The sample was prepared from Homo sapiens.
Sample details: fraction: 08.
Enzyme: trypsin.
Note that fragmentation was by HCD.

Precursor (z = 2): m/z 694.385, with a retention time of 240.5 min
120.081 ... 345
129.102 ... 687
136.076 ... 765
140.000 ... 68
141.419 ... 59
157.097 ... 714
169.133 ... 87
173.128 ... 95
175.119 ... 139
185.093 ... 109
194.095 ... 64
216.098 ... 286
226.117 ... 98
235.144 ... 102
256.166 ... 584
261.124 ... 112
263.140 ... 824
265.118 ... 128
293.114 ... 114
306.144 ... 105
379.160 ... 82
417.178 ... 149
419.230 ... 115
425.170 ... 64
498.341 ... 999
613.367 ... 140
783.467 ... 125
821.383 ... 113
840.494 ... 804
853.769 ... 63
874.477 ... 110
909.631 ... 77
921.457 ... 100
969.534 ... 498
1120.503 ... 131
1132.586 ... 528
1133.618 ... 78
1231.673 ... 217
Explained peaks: 175.119 [y1 +R]; 498.341 [y4 +PIL]; 613.367 [y5 +D]; 783.467 [y7 +GI]; 840.494 [y8 +G]; 969.534 [y9 +E]; 1231.673 [y11 +VY]; 157.097 [b1 +[Carbamyl]-I]; 256.166 [b2 +V]; 419.230 [b3 +Y]; 129.102 [a1]; 235.144 [internal VY-CO]; 263.140 [internal VY]; 265.118 [internal YE-CO]; 293.114 [internal YE]; 136.076 [imm. Y]
Peptide: [Carbamyl]-IVYEGGIDPILR (prob. 99%)
Molecular formula: C63H102N16O19
Explained intensity: 70%
Protein: Eosinophil peroxidase (EPX, P11678)
Position in protein: 509-520
Species: Homo sapiens
Precursor neutral mass: 1386.755 Da
Order taken from the database: G6-I7, P9-L11